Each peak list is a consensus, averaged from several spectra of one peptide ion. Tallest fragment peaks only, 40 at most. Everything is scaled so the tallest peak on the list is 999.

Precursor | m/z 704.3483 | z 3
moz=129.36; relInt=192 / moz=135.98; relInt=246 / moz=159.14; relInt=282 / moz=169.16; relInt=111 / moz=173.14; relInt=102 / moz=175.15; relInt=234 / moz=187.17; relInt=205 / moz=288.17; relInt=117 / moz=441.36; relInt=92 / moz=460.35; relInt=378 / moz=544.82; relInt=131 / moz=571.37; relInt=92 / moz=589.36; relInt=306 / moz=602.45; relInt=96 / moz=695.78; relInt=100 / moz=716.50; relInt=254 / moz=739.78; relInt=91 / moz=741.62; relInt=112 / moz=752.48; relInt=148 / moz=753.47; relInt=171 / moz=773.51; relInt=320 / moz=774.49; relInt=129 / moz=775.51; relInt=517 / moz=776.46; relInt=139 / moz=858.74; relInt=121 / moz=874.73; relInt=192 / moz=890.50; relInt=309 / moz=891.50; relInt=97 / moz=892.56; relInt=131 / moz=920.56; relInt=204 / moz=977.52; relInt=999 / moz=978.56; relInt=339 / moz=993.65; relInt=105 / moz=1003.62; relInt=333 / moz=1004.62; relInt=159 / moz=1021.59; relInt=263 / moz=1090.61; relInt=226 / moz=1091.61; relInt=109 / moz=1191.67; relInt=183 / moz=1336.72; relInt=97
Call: GRLNFQGFTISDWEGIDR
Probability: 0.99
Modifications: none
Matched intensity: 75%
Bond coverage: 11 of 17
Residues the ladder does not order: G1-N4, F5-Q6, G15-D17
Marked peaks: 175.15 (y(1)), 460.35 (y(4)), 589.36 (y(5)), 775.51 (y(6)), 890.50 (y(7)), 977.52 (y(8)), 1090.61 (y(9)), 1191.67 (y(10)), 441.36 (b(4)), 716.50 (b(6)), 773.51 (b(7)), 920.56 (b(8)), 1021.59 (b(9)), 1336.72 (b(12)), 1003.62 (b(9)-H2O), 602.45 (b(11)-H2O²⁺), 892.56 (a(8)), 571.37 (b(5)-NH3 or y(5)-H2O), 159.14 (imm(W)), 774.49 (b(7) 13C), 776.46 (y(6) 13C), 891.50 (y(7) 13C), 978.56 (y(8) 13C), 1004.62 (b(9)-H2O 13C), 1091.61 (y(9) 13C)

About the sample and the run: The biological material was derived from Zea mays. Fragmentation was carried out by HCD. Fragment m/z values are accurate only to about 0.5.